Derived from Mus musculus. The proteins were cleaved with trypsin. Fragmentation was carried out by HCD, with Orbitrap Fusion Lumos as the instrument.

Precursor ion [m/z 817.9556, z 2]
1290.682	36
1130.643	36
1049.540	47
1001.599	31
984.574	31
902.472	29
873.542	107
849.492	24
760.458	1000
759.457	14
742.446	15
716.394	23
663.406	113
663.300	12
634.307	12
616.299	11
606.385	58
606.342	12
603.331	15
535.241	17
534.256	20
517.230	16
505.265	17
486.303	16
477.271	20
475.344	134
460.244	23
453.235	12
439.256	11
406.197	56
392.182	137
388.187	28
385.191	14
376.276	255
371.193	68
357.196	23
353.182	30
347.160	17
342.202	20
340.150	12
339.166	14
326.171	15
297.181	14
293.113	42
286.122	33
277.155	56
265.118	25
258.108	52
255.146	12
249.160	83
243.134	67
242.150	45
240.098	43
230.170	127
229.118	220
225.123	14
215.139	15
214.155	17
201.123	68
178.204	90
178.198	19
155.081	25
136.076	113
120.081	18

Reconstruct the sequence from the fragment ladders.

Precursor neutral mass is 1633.897 Da (m/z 817.9556, charge state 2+).

Here is the y series, read from the C-terminus and starting from water plus a proton (19.018):
y1 376.276: +357.258 = K(+229.16)
y2 475.344: +99.068 = V
y3 606.385: +131.041 = M
y4 663.406: +57.021 = G
y5 760.458: +97.052 = P
y6 873.542: +113.084 = L/I
y7 1001.599: +128.057 = Q
y8 1130.643: +129.044 = E
MH+ exceeds the last y ion by 504.26, corresponding to an unread stretch

The b series is read from the N-terminus and starts from a proton (1.007):
b2 229.118: +228.111 = a gap consistent with D + L/I, or E + V, or M + P
b3 392.182: +163.064 = Y
b4 505.265: +113.083 = L/I
b5 634.307: +129.042 = E

Partial sequence: (228.111 Da)YLEQLPGMVK[TMT6plex]. L = Leu or Ile.

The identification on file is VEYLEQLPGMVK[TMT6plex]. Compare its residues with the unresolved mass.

228.111 Da is VE, whose residues add up to 228.111.
The whole peptide comes to 1633.895 Da, against 1633.897 measured.

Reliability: 99%
Annotation: 136.076 is imm Y, 155.081 is int. PG, 201.123 is a2, 214.155 is int. QL-28, 215.139 is int. LE-28, 225.123 is int. LE-18, 229.118 is b2, 230.170 is tag ion, 240.098 is int. EQ-18, 242.150 is int. QL, 243.134 is int. LE, 249.160 is int. YL-28, 258.108 is int. EQ, 265.118 is int. EY-28, 277.155 is int. YL, 286.122 is int. PGM, 293.113 is int. EY, 353.182 is int. LEQ-18, 371.193 is int. LEQ, 376.276 is y1, 385.191 is int. PGMV, 388.187 is int. EYL-18, 392.182 is b3, 406.197 is int. EYL, 475.344 is y2, 477.271 is a4, 505.265 is b4, 534.256 is int. YLEQ, 535.241 is int. EYLE, 606.385 is y3, 616.299 is b5-18, 634.307 is b5, 663.406 is y4, 760.458 is y5, 873.542 is y6, 984.574 is y7-17, 1001.599 is y7, 1130.643 is y8